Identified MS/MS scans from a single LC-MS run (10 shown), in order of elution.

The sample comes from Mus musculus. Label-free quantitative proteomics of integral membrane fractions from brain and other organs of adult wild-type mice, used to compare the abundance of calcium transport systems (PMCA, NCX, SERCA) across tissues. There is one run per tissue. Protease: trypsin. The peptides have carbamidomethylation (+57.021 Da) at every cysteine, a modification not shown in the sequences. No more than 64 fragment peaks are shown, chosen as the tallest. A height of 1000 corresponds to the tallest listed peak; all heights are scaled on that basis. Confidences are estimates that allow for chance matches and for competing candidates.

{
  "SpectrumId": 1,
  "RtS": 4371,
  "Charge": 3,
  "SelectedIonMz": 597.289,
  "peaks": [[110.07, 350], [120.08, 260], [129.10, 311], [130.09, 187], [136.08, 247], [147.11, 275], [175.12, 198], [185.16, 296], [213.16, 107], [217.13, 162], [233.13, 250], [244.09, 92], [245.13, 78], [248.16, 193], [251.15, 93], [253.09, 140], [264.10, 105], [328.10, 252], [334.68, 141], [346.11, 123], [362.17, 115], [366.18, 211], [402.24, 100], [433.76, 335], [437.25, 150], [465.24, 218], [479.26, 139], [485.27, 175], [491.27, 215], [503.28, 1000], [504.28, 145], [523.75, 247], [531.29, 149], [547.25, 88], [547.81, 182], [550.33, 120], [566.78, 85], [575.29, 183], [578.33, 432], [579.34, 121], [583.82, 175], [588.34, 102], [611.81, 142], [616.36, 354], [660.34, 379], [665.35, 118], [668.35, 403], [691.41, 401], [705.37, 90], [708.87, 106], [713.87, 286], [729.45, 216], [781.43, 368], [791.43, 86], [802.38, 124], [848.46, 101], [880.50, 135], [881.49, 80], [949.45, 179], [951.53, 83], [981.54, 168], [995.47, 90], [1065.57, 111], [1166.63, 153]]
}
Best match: ESM(ox)PYTNAVIHEVQR
ID confidence: near certain
Peak assignments: 175.12 [y1] | 402.24 [y3] | 531.29 [y4] | 668.35 [y5] | 334.68 [y5^2+] | 781.43 [y6] | 880.50 [y7] | 951.53 [y8] | 1065.57 [y9] | 1166.63 [y10] | 583.82 [y10^2+] | 665.35 [y11^2+] | 713.87 [y12^2+] | 575.29 [y10-NH3^2+] | 705.37 [y12-NH3^2+] | 346.11 [b3-H2O] | 366.18 [int HEV] | 547.25 [int PYTNA] | 110.07 [Imm-H] | 136.08 [Imm-Y]
Another precursor seems to contribute: VLDHLIPGTTK, charge 2, m/z 597.35; its peaks: 147.11 [y1] | 213.16 [b2] | 248.16 [y2] | 465.24 [b4] | 503.28 [y5] | 578.33 [b5] | 616.36 [y6] | 691.41 [b6] | 729.45 [y7] | 981.54 [y9]

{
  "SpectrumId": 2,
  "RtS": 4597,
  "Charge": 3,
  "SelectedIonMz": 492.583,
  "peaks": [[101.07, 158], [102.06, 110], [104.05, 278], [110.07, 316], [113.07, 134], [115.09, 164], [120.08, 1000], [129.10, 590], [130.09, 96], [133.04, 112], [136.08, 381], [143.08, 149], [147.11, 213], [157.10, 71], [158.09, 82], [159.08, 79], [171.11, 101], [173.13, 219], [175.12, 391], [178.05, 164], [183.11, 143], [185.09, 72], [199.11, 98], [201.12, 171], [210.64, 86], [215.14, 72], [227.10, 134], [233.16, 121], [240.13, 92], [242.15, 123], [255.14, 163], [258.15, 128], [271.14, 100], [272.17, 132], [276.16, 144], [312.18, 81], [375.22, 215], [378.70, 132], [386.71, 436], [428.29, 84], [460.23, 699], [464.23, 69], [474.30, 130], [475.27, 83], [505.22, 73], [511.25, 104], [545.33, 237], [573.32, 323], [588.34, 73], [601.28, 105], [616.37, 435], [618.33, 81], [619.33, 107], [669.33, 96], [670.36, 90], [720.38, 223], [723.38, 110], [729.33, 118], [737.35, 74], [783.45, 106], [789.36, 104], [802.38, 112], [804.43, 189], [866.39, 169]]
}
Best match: AAQLCGAGMAAVVEK
ID confidence: near certain
Peak assignments: 147.11 [y1] | 276.16 [y2] | 375.22 [y3] | 474.30 [y4] | 545.33 [y5] | 616.37 [y6] | 804.43 [y8] | 143.08 [b2] | 271.14 [b3] | 601.28 [b6] | 729.33 [b8] | 129.10 [y1-H2O] | 130.09 [y1-NH3] | 258.15 [y2-H2O] | 115.09 [a2] | 242.15 [int AAV] | 101.07 [Imm-Q] | 102.06 [Imm-E] | 104.05 [Imm-M] | 133.04 [Imm-C(cam)]

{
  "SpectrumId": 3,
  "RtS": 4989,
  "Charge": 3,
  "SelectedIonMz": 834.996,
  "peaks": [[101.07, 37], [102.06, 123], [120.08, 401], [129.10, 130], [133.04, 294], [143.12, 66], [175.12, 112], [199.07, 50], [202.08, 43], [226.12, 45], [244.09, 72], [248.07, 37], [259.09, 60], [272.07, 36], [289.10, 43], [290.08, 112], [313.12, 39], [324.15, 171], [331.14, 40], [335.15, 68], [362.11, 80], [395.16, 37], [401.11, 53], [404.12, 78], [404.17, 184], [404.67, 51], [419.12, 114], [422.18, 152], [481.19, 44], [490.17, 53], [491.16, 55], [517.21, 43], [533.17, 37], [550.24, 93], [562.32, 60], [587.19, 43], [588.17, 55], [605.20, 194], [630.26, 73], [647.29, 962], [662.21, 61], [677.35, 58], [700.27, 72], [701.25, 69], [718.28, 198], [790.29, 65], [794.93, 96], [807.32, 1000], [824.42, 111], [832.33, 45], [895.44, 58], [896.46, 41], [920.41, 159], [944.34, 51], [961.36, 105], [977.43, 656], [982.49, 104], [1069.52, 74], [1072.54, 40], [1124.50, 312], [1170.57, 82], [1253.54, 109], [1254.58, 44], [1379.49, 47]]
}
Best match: NSCQDINECEEFGICPQSCR
ID confidence: near certain
Peak assignments: 175.12 [y1] | 335.15 [y2] | 422.18 [y3] | 550.24 [y4] | 647.29 [y5] | 324.15 [y5^2+] | 807.32 [y6] | 920.41 [y7] | 977.43 [y8] | 1124.50 [y9] | 1253.54 [y10] | 202.08 [b2] | 362.11 [b3] | 490.17 [b4] | 605.20 [b5] | 718.28 [b6] | 961.36 [b8] | 1379.49 [b11] | 404.17 [y3-H2O] | 630.26 [y5-NH3] | 790.29 [y6-NH3] | 395.16 [y6-H2O^2+] | 587.19 [b5-H2O] | 588.17 [b5-NH3] | 700.27 [b6-H2O] | 701.25 [b6-NH3] | 944.34 [b8-NH3] | 226.12 [int PQ] | 244.09 [int QD] | 248.07 [int SC] | 272.07 [int EC-H2O] | 289.10 [int CQ] | 290.08 [int EC] | 331.14 [int GIC] | 401.11 [int ECE-H2O] | 404.12 [int CQD] | 419.12 [int ECE] | 491.16 [int SCQD] | 517.21 [int CQDI] | 533.17 [int NECE] | 101.07 [Imm-Q] | 102.06 [Imm-E] | 120.08 [Imm-F] | 133.04 [Imm-C(cam)]

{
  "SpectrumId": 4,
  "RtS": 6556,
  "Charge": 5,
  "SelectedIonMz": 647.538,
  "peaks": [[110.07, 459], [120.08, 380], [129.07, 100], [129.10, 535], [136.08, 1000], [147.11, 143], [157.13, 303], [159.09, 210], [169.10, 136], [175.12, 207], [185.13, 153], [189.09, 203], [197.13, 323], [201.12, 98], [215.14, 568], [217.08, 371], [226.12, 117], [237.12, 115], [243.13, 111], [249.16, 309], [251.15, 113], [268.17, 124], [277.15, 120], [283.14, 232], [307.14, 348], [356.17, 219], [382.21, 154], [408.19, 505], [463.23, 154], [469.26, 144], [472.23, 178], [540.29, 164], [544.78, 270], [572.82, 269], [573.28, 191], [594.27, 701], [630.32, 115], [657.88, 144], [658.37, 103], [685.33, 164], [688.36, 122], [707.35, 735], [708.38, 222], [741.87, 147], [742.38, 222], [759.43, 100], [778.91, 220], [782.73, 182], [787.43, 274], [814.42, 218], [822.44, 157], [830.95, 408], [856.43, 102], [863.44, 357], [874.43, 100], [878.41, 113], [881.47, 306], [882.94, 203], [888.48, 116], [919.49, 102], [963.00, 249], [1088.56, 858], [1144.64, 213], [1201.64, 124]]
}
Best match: SEVTFTTPAVYIYTSGTTGLPKAATINHHR
ID confidence: very likely
Peak assignments: 175.12 [y1] | 919.49 [y8] | 1144.64 [y10] | 572.82 [y10^2+] | 657.88 [y12^2+] | 787.43 [y15^2+] | 830.95 [y16^2+] | 881.47 [y17^2+] | 963.00 [y18^2+] | 217.08 [b2] | 822.44 [y16-NH3^2+] | 189.09 [a2] | 268.17 [int PAV] | 110.07 [Imm-H] | 120.08 [Imm-F] | 136.08 [Imm-Y]
Another precursor seems to contribute: EIIKEM(ox)NSAFAHLPQGVLWTCK, charge 4, m/z 647.83; its peaks: 147.11 [y1] | 243.13 [b2] | 307.14 [y2] | 408.19 [y3] | 594.27 [y4] | 707.35 [y5] | 863.44 [y7] | 874.43 [b7] | 1088.56 [y9] | 1201.64 [y10]

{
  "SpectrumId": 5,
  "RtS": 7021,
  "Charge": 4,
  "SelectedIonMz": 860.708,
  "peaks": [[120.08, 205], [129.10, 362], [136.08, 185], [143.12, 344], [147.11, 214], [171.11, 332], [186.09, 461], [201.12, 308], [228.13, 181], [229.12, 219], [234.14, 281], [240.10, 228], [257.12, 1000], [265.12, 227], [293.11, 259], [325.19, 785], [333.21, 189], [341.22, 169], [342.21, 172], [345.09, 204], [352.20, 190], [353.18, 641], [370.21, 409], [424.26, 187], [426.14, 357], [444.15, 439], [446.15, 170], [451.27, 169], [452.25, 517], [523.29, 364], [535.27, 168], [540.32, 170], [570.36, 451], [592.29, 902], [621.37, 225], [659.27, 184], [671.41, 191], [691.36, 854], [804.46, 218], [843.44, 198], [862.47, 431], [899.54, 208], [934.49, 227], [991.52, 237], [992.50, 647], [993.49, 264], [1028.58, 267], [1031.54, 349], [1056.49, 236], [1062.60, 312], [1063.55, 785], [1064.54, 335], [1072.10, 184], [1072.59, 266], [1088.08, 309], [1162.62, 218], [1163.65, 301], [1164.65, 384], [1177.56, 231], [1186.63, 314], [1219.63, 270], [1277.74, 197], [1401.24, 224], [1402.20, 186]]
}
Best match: QGAIVAVTGDGVNDSPALKKADIGVAMGIVGSDVSK
ID confidence: near certain
Peak assignments: 147.11 [y1] | 234.14 [y2] | 333.21 [y3] | 535.27 [y5] | 592.29 [y6] | 691.36 [y7] | 992.50 [y10] | 1063.55 [y11] | 1162.62 [y12] | 1219.63 [y13] | 1028.58 [y21^2+] | 1072.10 [y22^2+] | 1186.63 [y24^2+] | 843.44 [y26^3+] | 1401.24 [y29^2+] | 934.49 [y29^3+] | 186.09 [b2] | 257.12 [b3] | 370.21 [b4] | 540.32 [b6] | 129.10 [y1-H2O] | 240.10 [b3-NH3] | 352.20 [b4-H2O] | 353.18 [b4-NH3] | 451.27 [b5-H2O] | 452.25 [b5-NH3] | 523.29 [b6-NH3] | 621.37 [b7-H2O] | 342.21 [a4] | 143.12 [int VA-CO] | 171.11 [int VA] | 201.12 [int VT] | 228.13 [int GVA] | 229.12 [int DI] | 341.22 [int GAIV]

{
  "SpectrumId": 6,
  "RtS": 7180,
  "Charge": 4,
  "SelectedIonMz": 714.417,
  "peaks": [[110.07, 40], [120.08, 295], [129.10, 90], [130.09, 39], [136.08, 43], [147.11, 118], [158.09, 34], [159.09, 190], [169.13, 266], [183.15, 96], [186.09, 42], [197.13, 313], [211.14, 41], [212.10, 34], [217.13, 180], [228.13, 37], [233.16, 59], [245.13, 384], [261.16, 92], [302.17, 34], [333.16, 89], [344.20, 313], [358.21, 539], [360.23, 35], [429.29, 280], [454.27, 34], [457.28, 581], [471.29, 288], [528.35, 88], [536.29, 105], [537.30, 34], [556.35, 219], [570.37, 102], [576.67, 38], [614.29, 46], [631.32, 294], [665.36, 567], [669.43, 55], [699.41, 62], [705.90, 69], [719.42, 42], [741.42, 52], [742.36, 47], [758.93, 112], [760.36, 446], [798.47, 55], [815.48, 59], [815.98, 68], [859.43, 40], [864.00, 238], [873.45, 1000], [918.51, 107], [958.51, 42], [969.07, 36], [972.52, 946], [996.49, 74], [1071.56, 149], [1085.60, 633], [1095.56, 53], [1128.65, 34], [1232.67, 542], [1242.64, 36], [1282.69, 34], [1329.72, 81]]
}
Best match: LNLQHIQAPLPLTLVRPHIYGYAVK
ID confidence: very likely
Peak assignments: 147.11 [y1] | 537.30 [y5] | 758.93 [y13^2+] | 815.48 [y14^2+] | 864.00 [y15^2+] | 969.07 [y17^2+] | 228.13 [b2] | 719.42 [b6] | 918.51 [b8] | 1128.65 [b10] | 129.10 [y1-H2O] | 130.09 [y1-NH3] | 110.07 [Imm-H] | 136.08 [Imm-Y] | 815.98 [y14^2+ iso1]
Another precursor seems to contribute: VPFLVLECPNLK, charge 2, m/z 714.90; its peaks: 197.13 [b2] | 344.20 [b3] | 457.28 [b4] | 471.29 [y4] | 556.35 [b5] | 631.32 [y5] | 669.43 [b6] | 760.36 [y6] | 798.47 [b7] | 873.45 [y7] | 958.51 [b8] | 972.52 [y8] | 1085.60 [y9] | 1232.67 [y10] | 1282.69 [b11] | 1329.72 [y11]

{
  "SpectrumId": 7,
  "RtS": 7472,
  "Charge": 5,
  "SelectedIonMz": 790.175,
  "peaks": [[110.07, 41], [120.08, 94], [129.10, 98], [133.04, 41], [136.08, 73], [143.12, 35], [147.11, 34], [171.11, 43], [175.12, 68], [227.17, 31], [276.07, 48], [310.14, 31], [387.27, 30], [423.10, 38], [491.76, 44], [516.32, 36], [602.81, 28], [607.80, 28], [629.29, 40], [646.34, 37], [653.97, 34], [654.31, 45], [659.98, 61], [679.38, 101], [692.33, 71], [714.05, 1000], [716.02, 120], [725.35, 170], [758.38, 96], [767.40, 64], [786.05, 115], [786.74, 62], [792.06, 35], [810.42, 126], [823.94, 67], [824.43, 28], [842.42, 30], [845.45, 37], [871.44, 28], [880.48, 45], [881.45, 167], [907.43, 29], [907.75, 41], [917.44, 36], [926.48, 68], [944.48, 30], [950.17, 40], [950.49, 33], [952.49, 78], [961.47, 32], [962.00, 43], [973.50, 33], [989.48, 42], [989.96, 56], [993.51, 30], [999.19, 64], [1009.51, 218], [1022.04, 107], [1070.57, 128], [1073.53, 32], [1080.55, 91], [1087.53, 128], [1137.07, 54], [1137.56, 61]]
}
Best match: IRDEDKESTFGYVHGVSGPVVTACDM(ox)AGAAMYELVR
ID confidence: very likely
Peak assignments: 175.12 [y1] | 387.27 [y3] | 516.32 [y4] | 679.38 [y5] | 810.42 [y6] | 881.45 [y7] | 952.49 [y8] | 1009.51 [y9] | 1080.55 [y10] | 629.29 [b5] | 917.44 [b16^2+] | 989.48 [b18^2+] | 659.98 [b18^3+] | 692.33 [b19^3+] | 1087.53 [b20^2+] | 725.35 [b20^3+] | 1137.07 [b21^2+] | 758.38 [b21^3+] | 792.06 [b22^3+] | 907.43 [b25^3+] | 423.10 [int CDM(ox)] | 110.07 [Imm-H] | 120.08 [Imm-F] | 133.04 [Imm-C(cam)] | 136.08 [Imm-Y]

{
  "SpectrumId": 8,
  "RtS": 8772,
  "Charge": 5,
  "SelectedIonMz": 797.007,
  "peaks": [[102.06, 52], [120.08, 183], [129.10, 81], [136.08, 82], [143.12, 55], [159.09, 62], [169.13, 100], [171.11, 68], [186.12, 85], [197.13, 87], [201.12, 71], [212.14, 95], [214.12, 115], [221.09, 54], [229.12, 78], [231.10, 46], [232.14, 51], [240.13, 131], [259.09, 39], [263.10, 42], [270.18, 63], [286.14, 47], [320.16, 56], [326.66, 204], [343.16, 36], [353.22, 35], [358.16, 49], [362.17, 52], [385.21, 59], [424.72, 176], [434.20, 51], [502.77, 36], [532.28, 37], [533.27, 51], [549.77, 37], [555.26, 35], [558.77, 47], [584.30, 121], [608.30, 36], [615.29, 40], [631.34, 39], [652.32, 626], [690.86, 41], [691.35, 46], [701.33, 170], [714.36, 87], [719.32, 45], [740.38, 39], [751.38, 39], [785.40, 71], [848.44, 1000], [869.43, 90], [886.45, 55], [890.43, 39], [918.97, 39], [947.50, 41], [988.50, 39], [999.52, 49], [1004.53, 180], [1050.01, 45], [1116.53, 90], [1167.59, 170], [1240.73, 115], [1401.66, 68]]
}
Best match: WKGENVATTEVADIVGLVDFVEEVNVYGVPVPGHEGR
ID confidence: near certain
Peak assignments: 232.14 [y2] | 555.26 [y5] | 652.32 [y6] | 326.66 [y6^2+] | 751.38 [y7] | 848.44 [y8] | 424.72 [y8^2+] | 947.50 [y9] | 1004.53 [y10] | 502.77 [y10^2+] | 1167.59 [y11] | 584.30 [y11^2+] | 690.86 [y13^2+] | 740.38 [y14^2+] | 869.43 [y16^2+] | 918.97 [y17^2+] | 1050.01 [y19^2+] | 615.29 [b5] | 714.36 [b6] | 785.40 [b7] | 886.45 [b8] | 1116.53 [b10] | 558.77 [b10^2+] | 608.30 [b11^2+] | 1401.66 [b13] | 701.33 [b13^2+] | 999.52 [b19^2+] | 549.77 [b10-H2O^2+] | 143.12 [int VA-CO] | 169.13 [int VP-CO] | 171.11 [int VA] | 186.12 [int KG] | 197.13 [int VP] | 201.12 [int EV-CO] | 214.12 [int NV] | 221.09 [int YG] | 229.12 [int EV] | 231.10 [int TE] | 259.09 [int EE] | 263.10 [int DF] | 270.18 [int IVG] | 286.14 [int VAD] | 320.16 [int VYG] | 343.16 [int ENV] | 353.22 [int GVPV] | 358.16 [int VEE] | 362.17 [int VDF] | 434.20 [int NVYG] | 102.06 [Imm-E] | 120.08 [Imm-F] | 136.08 [Imm-Y] | 159.09 [Imm-W] | 691.35 [y13^2+ iso1]

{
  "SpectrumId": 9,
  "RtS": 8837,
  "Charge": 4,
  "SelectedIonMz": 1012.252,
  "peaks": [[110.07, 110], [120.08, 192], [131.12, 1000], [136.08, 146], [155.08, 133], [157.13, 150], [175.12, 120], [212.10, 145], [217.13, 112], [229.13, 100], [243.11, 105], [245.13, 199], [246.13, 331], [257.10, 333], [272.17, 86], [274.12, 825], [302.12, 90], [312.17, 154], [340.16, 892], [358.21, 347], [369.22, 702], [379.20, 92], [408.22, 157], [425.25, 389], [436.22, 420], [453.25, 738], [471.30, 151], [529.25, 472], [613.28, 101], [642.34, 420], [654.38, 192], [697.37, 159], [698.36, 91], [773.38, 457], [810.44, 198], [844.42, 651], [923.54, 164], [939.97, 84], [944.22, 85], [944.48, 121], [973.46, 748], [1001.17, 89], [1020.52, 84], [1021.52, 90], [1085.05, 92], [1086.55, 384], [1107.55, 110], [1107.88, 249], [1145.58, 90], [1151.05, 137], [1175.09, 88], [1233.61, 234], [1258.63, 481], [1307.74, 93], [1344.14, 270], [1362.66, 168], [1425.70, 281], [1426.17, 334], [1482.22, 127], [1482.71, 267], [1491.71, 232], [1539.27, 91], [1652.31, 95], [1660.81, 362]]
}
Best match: LCPGGQLPFLLYGTEVHTDTNKIEEFLEAMLCPPR
ID confidence: near certain
Peak assignments: 175.12 [y1] | 272.17 [y2] | 369.22 [y3] | 529.25 [y4] | 642.34 [y5] | 773.38 [y6] | 844.42 [y7] | 973.46 [y8] | 1086.55 [y9] | 1233.61 [y10] | 1362.66 [y11] | 1491.71 [y12] | 1151.05 [y19^2+] | 1344.14 [y23^2+] | 1482.22 [y25^2+] | 1660.81 [y28^2+] | 1107.55 [y28^3+] | 274.12 [b2] | 613.28 [b6] | 1652.31 [y28-NH3^2+] | 246.13 [a2] | 155.08 [int PG] | 212.10 [int PGG] | 217.13 [int PF-CO] | 243.11 [int GGQ] | 245.13 [int PF] | 340.16 [int PGGQ] | 358.21 [int LPF] | 453.25 [int PGGQL] | 471.30 [int LPFL] | 110.07 [Imm-H] | 120.08 [Imm-F] | 136.08 [Imm-Y] | 1107.88 [y28^3+ iso1] | 1482.71 [y25^2+ iso1]

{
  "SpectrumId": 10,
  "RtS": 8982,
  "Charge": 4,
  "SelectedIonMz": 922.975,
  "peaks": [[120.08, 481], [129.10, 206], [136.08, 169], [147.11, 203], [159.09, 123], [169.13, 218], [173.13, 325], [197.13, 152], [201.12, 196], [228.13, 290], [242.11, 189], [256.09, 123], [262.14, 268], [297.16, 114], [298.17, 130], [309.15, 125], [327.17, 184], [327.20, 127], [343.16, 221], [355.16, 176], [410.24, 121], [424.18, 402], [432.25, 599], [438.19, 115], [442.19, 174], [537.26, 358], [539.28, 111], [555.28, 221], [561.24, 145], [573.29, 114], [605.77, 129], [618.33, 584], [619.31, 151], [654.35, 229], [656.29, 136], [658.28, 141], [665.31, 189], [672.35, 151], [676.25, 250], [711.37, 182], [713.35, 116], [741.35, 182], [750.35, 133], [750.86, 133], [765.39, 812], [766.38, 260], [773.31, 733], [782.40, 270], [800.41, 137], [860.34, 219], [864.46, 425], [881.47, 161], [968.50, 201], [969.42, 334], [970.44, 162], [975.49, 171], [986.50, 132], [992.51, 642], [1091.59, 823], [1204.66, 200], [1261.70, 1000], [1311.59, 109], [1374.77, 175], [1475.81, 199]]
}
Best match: EGSVSIVGAVSPPGGDFSDPVTSATLGIVQVFWGLDK
ID confidence: very likely
Peak assignments: 147.11 [y1] | 262.14 [y2] | 432.25 [y4] | 618.33 [y5] | 765.39 [y6] | 864.46 [y7] | 992.51 [y8] | 1091.59 [y9] | 1204.66 [y10] | 1261.70 [y11] | 1374.77 [y12] | 1475.81 [y13] | 573.29 [b6] | 672.35 [b7] | 800.41 [b9] | 986.50 [b11] | 129.10 [y1-H2O] | 975.49 [y8-NH3] | 256.09 [b3-H2O] | 355.16 [b4-H2O] | 442.19 [b5-H2O] | 555.28 [b6-H2O] | 654.35 [b7-H2O] | 711.37 [b8-H2O] | 782.40 [b9-H2O] | 881.47 [b10-H2O] | 968.50 [b11-H2O] | 169.13 [int PV-CO] | 173.13 [int SI-CO] | 197.13 [int PV] | 201.12 [int SI] | 228.13 [int VQ] | 298.17 [int PVT] | 309.15 [int PPGG] | 327.20 [int VQV] | 424.18 [int PPGGD] | 120.08 [Imm-F] | 159.09 [Imm-W]